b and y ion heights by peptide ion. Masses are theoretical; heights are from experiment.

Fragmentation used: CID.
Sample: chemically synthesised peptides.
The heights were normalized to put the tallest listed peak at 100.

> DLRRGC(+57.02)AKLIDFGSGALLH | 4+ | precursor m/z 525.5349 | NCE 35
433.571   100% (b11^3); 654.357   76% (y7)
916.452   70% (y9); 482.594   69% (b12^3)
510.303   69% (y5); 592.340   67% (b10^2)
649.854   65% (b11^2); 597.336   46% (y6)
424.243   41% (y12^3); 501.601   35% (b13^3)
648.688   35% (b18^3); 751.898   33% (b13^2)
723.388   28% (b12^2); 801.425   28% (y8)
156.077   26% (y1); 395.229   24% (b10^3)
453.282   24% (y4); 598.342   22% (b5)
610.993   22% (b17^3); 859.444   22% (b16^2)
479.256   19% (b8^2); 515.272   19% (y10^2)
573.298   19% (b16^3); 535.798   17% (b9^2)
319.840   15% (b8^3); 382.245   15% (y3)
269.161   13% (y2); 229.118   11% (b2)
401.216   11% (y8^2); 299.675   9% (b5^2)
572.307   7% (y16^3); 415.208   6% (b7^2)
447.922   6% (y13^3); 549.619   6% (b15^3)
624.340   6% (y17^3); 635.861   6% (y12^2)
779.906   6% (y15^2); 227.145   4% (y4^2)
458.730   4% (y9^2); 501.266   4% (y14^3)
662.035   4% (y18^3); 671.380   4% (y13^2)
795.414   4% (b14^2); 823.925   4% (b15^2)
253.462   2% (b6^3); 277.141   2% (b7^3)
327.682   2% (y7^2); 357.534   2% (b9^3)
385.219   2% (b3); 541.320   2% (b4)
758.373   2% (b6)

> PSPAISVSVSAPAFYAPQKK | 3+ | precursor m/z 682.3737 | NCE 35
931.015   100% (y18^2); 790.428   38% (y15^2)
846.970   22% (y16^2); 697.377   16% (y13^2)
525.293   14% (y9^2); 746.912   9% (y14^2)
882.488   9% (y17^2); 974.531   9% (y19^2)
1049.578   9% (y9); 466.266   7% (b5)
604.327   5% (y11^2); 282.145   3% (b3)
353.182   3% (b4); 500.319   3% (y4)
560.811   3% (y10^2); 653.861   3% (y12^2)
553.298   2% (b6); 652.366   2% (b7)
734.420   2% (y6); 881.488   2% (y7)

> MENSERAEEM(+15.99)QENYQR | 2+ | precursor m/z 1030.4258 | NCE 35
900.384   100% (y14^2); 580.284   67% (y4)
947.389   67% (b8); 1076.431   67% (b9)
735.326   33% (y11^2); 984.420   33% (y7)
1480.568   33% (b12)

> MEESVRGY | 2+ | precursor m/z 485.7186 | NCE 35
710.347   100% (y6); 261.090   48% (b2)
477.165   38% (b4); 581.304   31% (y5)
839.389   19% (y7); 395.204   17% (y3)
390.133   16% (b3); 732.334   10% (b6)
494.272   9% (y4); 239.103   6% (y2)
420.198   3% (y7^2); 789.356   3% (b7)
182.081   2% (y1); 355.677   2% (y6^2)
366.671   2% (b6^2); 576.233   2% (b5)